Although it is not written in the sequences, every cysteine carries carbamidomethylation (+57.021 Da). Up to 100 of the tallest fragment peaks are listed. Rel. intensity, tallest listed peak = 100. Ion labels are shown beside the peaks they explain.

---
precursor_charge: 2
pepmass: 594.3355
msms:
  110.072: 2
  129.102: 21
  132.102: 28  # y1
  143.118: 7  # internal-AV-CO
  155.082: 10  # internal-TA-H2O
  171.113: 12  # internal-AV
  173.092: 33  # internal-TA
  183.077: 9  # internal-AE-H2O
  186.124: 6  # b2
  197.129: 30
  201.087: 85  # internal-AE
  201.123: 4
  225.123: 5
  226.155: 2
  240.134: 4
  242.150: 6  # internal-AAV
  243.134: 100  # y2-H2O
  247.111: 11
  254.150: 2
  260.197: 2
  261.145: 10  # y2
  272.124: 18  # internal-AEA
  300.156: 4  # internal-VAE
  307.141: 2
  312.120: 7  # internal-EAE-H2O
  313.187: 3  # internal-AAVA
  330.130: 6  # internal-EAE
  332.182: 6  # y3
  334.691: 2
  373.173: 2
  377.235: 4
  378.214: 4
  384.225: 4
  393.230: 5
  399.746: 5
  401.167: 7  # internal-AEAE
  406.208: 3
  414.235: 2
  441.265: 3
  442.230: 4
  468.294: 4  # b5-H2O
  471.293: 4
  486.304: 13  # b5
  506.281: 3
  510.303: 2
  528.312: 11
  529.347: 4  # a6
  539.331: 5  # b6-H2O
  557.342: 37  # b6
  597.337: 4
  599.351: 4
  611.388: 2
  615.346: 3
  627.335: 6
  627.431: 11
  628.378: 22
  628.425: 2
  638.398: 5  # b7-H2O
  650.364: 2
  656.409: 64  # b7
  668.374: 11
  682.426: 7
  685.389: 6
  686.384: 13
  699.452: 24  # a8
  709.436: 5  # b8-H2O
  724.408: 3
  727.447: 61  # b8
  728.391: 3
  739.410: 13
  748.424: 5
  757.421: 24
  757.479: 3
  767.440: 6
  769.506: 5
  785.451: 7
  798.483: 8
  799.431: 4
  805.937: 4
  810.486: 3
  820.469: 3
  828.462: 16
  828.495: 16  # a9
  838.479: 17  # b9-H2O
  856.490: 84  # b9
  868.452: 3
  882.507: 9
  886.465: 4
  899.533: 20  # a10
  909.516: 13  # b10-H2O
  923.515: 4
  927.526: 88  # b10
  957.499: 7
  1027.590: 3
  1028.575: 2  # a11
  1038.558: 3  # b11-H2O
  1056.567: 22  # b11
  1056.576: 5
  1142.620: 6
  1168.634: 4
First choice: KGKTAAVAEAEL, probability 99%
Modified residues: none | Mass error: +0.6 ppm | Explained intensity: 68% | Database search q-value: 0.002 | Protein match: Glucose-6-phosphate isomerase (gpi-1, Q7K707) | Location: 471-482 | Protein's organism: Caenorhabditis elegans | Measured neutral mass: 1186.656 Da | Cleavage: one end was not made by the enzyme | Residues whose order the peaks leave open: K1-G2, K3-A5

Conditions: Material from Caenorhabditis elegans was analysed. The sample: strain: syp-4::ha(ie29); gfp::cosa-1(meIs8); genotype: HA-tagged SYP-4, GFP-tagged COSA-1; material: meiotic nuclei from germline; time: young adult (48 hours after L1); medium: peptone-enriched nematode growth medium with E. coli OP50; treatment: bait: anti-HA antibody (SYP-4::HA); extract: anti-HA immunoprecipitation, in-gel digestion. The protein sample was treated with chymotrypsin for digestion.